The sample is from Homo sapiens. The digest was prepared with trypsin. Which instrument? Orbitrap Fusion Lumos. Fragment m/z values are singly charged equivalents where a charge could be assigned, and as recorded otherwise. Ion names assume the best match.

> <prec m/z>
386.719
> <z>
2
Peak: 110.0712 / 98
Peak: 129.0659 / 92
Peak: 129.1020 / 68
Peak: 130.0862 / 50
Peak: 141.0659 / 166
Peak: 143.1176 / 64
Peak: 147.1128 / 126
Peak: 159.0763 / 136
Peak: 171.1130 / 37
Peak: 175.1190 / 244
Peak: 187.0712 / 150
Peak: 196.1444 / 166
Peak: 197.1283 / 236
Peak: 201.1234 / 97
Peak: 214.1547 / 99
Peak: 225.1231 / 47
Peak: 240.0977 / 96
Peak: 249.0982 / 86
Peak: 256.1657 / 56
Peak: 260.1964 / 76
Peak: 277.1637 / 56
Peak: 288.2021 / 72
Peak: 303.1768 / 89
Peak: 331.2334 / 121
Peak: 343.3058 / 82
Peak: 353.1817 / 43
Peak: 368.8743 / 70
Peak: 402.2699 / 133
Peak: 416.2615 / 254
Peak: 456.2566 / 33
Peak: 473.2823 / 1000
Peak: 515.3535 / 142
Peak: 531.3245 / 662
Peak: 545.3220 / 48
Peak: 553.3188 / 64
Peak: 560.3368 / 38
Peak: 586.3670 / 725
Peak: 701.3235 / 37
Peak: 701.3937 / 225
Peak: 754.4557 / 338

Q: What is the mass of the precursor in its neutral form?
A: By the relation M = (m/z − 1.00728) × 2, M is 771.423 Da.

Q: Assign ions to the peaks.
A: 143.1176 int. LG-CO; 159.0763 a2; 171.1130 int. LG; 175.1190 y1; 187.0712 b2; 303.1768 y2; 416.2615 y3; 456.2566 y4-NH3; 473.2823 y4; 586.3670 y5; 701.3937 y6

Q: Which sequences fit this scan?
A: ADLGLQR, 0.99

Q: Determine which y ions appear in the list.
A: y1, y2, y3, y4, y5 and y6.